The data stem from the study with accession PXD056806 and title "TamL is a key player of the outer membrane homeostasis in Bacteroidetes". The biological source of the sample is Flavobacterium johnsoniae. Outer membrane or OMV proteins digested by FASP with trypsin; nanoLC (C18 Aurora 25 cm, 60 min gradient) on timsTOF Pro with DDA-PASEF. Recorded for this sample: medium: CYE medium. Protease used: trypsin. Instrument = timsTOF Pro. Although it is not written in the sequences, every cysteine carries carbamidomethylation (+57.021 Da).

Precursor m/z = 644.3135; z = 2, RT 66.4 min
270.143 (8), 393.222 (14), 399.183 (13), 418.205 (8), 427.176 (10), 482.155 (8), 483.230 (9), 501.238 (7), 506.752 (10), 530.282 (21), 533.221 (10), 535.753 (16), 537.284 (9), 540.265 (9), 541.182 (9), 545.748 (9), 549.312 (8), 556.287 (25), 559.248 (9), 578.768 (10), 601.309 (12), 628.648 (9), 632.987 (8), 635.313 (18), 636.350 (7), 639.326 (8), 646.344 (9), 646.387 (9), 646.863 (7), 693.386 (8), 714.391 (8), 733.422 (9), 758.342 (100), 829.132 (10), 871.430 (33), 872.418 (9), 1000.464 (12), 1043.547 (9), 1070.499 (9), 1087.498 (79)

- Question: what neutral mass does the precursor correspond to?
  With 1.00728 as the proton mass, (m/z − 1.00728) × 2 = 1286.612 Da.

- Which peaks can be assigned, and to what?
  y3+ +FAR at 393.222, y4+ +Y at 556.287, y6+ +DS at 758.342, y7+ +L at 871.430, y8+ +E at 1000.464, y9+ +S at 1087.498, b5+ at 530.282, y9-NH3++ at 535.753, b3-H2O+ at 270.143, b4-H2O+ at 399.183, parent-H2O++ at 635.313

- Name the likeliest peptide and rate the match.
  SLSELDSYFAR (0.99)

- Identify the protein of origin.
  SusC-like TonB-dependent receptor (Fjoh_3945, A5FCW4), residues 621 to 631.